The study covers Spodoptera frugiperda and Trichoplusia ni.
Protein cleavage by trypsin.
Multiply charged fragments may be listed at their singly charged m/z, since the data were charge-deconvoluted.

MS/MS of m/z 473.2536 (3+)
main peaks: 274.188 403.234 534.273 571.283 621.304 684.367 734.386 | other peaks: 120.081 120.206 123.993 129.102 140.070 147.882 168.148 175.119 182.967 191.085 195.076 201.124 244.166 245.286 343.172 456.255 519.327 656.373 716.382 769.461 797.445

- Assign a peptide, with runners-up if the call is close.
  RADIDLLSMEVR (prob. 99%)

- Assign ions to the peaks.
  {"175.119": "y1+", "274.188": "y2+", "403.234": "y3+", "534.273": "y4+", "621.304": "y5+", "734.386": "y6+", "343.172": "b3+", "456.255": "b4+", "571.283": "b5+", "684.367": "b6+", "797.445": "b7+", "716.382": "y6-H2O+", "656.373": "a6+", "769.461": "a7+", "201.124": "int. LS"}

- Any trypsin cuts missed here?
  1, located after R1.

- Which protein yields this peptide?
  Cleavage and polyadenylation specificity factor 73 isoform X1 (LOC113501978, A0A7E5WG57, Trichoplusia ni), residues 642 to 653.

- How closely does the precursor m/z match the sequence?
  m/z calculated: 473.2538. Resulting error: -0.4 ppm.

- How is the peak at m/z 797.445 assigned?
  That's b7+ at m/z 797.445, in other words the first 7 residues (RADIDLL), charge 1+.